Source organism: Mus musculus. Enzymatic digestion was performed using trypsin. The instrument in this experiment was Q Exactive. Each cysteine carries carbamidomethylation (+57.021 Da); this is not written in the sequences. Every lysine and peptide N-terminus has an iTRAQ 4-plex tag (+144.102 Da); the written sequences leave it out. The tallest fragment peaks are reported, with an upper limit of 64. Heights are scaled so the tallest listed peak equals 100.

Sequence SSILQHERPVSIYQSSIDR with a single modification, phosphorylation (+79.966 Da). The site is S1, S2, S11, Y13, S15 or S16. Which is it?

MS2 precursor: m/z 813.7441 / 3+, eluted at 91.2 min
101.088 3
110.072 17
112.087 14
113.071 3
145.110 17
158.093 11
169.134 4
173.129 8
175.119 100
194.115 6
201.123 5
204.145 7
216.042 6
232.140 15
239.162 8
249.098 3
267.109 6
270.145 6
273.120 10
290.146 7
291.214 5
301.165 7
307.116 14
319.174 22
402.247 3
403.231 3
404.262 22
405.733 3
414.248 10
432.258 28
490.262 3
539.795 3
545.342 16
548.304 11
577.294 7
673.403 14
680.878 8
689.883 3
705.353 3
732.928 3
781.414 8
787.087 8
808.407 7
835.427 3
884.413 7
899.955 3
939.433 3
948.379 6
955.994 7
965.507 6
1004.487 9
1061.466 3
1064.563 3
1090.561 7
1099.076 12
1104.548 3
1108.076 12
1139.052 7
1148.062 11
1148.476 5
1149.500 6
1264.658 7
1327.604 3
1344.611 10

Y13 carries the modification: SSILQHERPVSIY[Phospho]QSSIDR. b11++ at 689.883, y7 at 948.379 and y8 at 1061.466 can be explained by Y13 but not by S11. Judged by y5 at 577.294 and y6 at 705.353, the fit is to Y13 and not to S15. The site that agrees with y4 at 490.262, y5 at 577.294 and y6 at 705.353 is Y13 and not S16.

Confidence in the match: very strong
Fragment annotation: 175.119 (y1), 432.258 (b3), 319.174 (b2), 404.262 (a3), 110.072 (imm H), 145.110 (tag ion), 545.342 (b4), 232.140 (b1), 673.403 (b5), 112.087 (imm R-NH3), 548.304 (b8++), 158.093 (y1-NH3), 414.248 (b3-H2O), 1344.611 (y11), 273.120 (y2-NH3), 1004.487 (y16++), 173.129 (internal SI-CO), 680.878 (b11-H2O++), 577.294 (y5), 301.165 (b2-H2O), 204.145 (a1), 290.146 (y2), 948.379 (y7), 216.042 (imm Y(ph)), 267.109 (internal HE), 201.123 (internal SI), 405.733 (b6++), 490.262 (y4), 1104.548 (y18++), 539.795 (b8-NH3++), 403.231 (y3), 1061.466 (y8), 939.433 (y15-NH3++), 705.353 (y6), 689.883 (b11++), 1327.604 (y11-NH3), 249.098 (internal HE-H2O)